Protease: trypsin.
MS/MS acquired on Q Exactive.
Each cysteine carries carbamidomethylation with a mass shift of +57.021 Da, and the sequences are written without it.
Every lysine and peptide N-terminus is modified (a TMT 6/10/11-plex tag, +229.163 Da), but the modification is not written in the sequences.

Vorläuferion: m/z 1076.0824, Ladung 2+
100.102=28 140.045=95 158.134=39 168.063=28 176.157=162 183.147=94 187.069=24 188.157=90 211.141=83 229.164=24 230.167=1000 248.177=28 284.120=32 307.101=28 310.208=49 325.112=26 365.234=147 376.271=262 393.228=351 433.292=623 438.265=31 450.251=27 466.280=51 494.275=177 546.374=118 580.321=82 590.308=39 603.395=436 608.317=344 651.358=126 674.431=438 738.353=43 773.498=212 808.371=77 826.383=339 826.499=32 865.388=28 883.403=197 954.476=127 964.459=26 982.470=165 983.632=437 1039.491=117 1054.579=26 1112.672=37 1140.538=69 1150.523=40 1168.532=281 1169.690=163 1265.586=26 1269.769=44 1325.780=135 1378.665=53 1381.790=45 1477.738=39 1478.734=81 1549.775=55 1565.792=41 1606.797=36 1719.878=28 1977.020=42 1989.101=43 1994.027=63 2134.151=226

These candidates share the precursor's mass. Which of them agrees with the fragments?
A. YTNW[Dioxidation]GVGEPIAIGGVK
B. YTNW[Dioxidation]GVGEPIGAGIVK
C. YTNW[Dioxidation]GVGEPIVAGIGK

Candidate C. The b and y ion matches total 16 for A, 16 for B and 21 for C.

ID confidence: 90%
Annotated peaks:
ion	m/z
internal PI-CO	183.15
internal GE	187.07
internal PI	211.14
cleaved tag	230.17
internal GEP	284.12
internal PIV	310.21
a1	365.23
y1	376.27
b1	393.23
y2	433.29
internal PIVAG	438.27
a2	466.28
b2	494.28
y3	546.37
a3	580.32
b3-H2O	590.31
y4	603.40
b3	608.32
y5	674.43
y6	773.50
b4-H2O	808.37
b4	826.38
b5-H2O	865.39
b5	883.40
a6	954.48
b6-H2O	964.46
b6	982.47
y8	983.63
b7	1039.49
y9	1112.67
a8	1140.54
b8-H2O	1150.52
b8	1168.53
y10	1169.69
b9	1265.59
y12	1325.78
b10	1378.67
b11	1477.74